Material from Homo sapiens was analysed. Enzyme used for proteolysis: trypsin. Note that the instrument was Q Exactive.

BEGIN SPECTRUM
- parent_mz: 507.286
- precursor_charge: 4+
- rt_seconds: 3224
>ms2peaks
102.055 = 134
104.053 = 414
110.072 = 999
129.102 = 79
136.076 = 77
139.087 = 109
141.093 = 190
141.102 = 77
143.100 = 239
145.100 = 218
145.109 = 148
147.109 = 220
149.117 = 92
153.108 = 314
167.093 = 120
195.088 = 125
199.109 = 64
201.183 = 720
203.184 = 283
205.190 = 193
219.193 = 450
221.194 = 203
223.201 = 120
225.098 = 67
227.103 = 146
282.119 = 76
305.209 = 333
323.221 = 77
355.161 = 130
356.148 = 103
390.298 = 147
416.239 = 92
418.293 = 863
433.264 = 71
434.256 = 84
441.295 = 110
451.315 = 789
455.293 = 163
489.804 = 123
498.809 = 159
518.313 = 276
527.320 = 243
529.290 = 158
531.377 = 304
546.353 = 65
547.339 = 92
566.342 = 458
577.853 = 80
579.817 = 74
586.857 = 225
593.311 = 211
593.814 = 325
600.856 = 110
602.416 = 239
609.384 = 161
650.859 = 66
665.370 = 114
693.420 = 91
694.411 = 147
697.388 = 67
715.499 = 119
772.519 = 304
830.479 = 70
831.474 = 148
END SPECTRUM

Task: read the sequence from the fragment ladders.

The precursor sits at m/z 507.286 with charge 4+, so the neutral mass is 2025.115 Da.

Beginning at water plus a proton (19.018), read the y ions from the C-terminus:
y1 451.315: +432.297 = K(+304.21)
y2 566.342: +115.027 = D
y3 697.388: +131.046 = M
Going from the last y ion to the whole peptide (MH+): 1328.73 = an unresolved gap

b series | from N-terminus | start H+ (1.007):
b1 418.293: +417.286 = L/I with the terminal +304.21
b2 531.377: +113.084 = L/I
b3 602.416: +71.039 = A
b4 715.499: +113.083 = L/I
b5 772.519: +57.020 = G

Given the precursor mass, the b ion at 772.519 and the y ion at 697.388 break bonds that are 557.22 apart: an unresolved gap

Sequence with mass gaps: (itraq8)-LLALG<gap 557.22>MDK(itraq8). Leu and Ile weigh the same, so both are written L.

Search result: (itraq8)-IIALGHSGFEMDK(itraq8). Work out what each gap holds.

The gap of 557.22 is HSGFE, calculated 557.223.
The whole peptide comes to 2025.118 Da, against 2025.115 measured.

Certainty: very high, 99%
Peak assignments:
immonium E: 102.055
immonium M: 104.053
immonium H: 110.072
int(GH-CO): 167.093
int(GH): 195.088
int(HS): 225.098
int(GHS): 282.119
whole tag: 305.209
a(1): 390.298
b(1): 418.293
y(1): 451.315
b(6)^2+: 455.293
b(7)-H2O^2+: 489.804
b(7)^2+: 498.809
b(8)-H2O^2+: 518.313
b(8)^2+: 527.320
b(2): 531.377
y(2): 566.342
b(9)^2+: 600.856
b(3): 602.416
b(10)^2+: 665.370
y(3): 697.388
b(4): 715.499
b(5): 772.519